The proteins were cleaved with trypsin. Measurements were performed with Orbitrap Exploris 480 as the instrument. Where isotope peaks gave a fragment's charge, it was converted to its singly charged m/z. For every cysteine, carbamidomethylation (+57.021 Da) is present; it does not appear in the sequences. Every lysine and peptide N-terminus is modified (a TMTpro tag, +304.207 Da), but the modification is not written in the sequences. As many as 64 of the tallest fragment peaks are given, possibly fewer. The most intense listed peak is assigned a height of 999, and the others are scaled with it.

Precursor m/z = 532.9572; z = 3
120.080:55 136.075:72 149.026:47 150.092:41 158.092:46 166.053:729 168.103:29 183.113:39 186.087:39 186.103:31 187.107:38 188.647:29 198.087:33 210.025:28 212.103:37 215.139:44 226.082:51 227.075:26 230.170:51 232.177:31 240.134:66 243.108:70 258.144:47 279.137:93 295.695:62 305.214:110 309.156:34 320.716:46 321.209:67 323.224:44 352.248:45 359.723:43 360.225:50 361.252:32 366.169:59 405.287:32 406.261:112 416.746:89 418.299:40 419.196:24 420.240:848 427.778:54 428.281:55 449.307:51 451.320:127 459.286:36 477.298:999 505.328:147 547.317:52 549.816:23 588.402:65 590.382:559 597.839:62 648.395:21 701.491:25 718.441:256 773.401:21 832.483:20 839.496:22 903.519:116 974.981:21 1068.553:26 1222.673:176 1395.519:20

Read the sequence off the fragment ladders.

From precursor m/z 532.9572 and charge 3+, the neutral mass comes to 1595.850 Da.

y-ion series, C-terminus onward, starting at 19.018 (water plus a proton):
y1 166.053: +147.035 = M(+15.99)
y2 279.137: +113.084 = L/I
y3 366.169: +87.032 = S
Delta (MH+ - last y): 1230.69 = a gap (residues unknown)

Beginning at a proton (1.007), read the b ions from the N-terminus:
b1 406.261: +405.254 = T with the terminal +304.21
b2 477.298: +71.037 = A
b3 590.382: +113.084 = L/I
b4 718.441: +128.059 = Q
b5 832.483: +114.042 = N
b6 903.519: +71.036 = A

From b 903.519, y 366.169 and the neutral mass: 328.18 = a gap (residues unknown)

Putting the steps together: TALQNA(328.18 Da)SLM(+15.99). This is not a full sequence. L is written for L/I.

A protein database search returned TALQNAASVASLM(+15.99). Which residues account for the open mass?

328.18 = ASVA (calculated 328.175)
Whole peptide: calculated 1595.851 Da, measured 1595.850.

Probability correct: 99%
Explained peaks:
m/z 158.092: int NA-CO
m/z 166.053: y1
m/z 186.087: int NA
m/z 187.107: int SV
m/z 215.139: y2-CH4SO
m/z 240.134: int ASV-H2O
m/z 243.108: int QN
m/z 258.144: int ASV
m/z 279.137: y2
m/z 305.214: whole tag
m/z 366.169: y3
m/z 406.261: b1
m/z 419.196: y4-H2O
m/z 449.307: a2
m/z 459.286: b2-H2O
m/z 477.298: b2
m/z 590.382: b3
m/z 718.441: b4
m/z 832.483: b5
m/z 903.519: b6